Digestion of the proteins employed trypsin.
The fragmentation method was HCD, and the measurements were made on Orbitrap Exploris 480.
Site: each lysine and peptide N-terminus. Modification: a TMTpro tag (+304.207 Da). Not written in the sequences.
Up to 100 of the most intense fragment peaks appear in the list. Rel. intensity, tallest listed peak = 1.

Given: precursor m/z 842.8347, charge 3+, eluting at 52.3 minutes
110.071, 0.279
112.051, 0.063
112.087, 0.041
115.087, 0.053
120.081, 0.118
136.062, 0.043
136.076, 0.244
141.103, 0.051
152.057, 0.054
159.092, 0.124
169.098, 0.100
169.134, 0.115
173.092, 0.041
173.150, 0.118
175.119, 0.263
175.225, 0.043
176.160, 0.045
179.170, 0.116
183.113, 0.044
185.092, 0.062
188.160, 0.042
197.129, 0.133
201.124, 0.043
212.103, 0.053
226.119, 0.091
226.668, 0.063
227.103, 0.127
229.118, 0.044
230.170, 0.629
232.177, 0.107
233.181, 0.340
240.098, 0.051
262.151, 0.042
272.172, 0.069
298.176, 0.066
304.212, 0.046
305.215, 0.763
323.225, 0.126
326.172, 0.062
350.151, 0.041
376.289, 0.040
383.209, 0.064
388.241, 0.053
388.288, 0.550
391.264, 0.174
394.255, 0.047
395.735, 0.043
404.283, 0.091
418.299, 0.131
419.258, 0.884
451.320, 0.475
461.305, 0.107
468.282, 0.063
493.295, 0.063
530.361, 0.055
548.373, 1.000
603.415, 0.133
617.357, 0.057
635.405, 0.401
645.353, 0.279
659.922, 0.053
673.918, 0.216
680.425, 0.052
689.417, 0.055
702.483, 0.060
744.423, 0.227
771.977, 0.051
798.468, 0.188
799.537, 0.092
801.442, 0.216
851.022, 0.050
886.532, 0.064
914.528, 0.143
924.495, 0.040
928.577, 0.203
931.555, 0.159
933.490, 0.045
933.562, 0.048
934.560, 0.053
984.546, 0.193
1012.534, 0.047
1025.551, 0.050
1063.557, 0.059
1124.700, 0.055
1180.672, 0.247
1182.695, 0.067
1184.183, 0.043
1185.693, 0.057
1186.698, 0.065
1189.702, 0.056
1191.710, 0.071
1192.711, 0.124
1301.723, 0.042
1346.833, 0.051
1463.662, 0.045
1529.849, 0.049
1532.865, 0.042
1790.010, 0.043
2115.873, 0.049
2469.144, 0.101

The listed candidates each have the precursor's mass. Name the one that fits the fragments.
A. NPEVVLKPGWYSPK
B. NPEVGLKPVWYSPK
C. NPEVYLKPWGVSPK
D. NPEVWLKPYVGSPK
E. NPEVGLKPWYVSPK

Option B. The matched b and y ions number 9 for A, 14 for B, 6 for C, 6 for D and 11 for E.

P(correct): 99%
Peaks accounted for: 548.373 [y2], 419.258 [b1], 305.215 [tag ion], 451.320 [y1], 635.405 [y3], 645.353 [b3], 1180.672 [y7], 136.076 [immonium Y], 744.423 [b4], 801.442 [b5], 673.918 [b7++], 928.577 [internal PEVGLK], 984.546 [y5], 798.468 [y4], 391.264 [a1], 914.528 [b6], 603.415 [internal GLK], 159.092 [immonium W], 383.209 [internal PVW], 886.532 [a6], 326.172 [internal PEV], 702.483 [internal VGLK], 617.357 [a3], 530.361 [y2-H2O], 771.977 [b9++], 1346.833 [b7]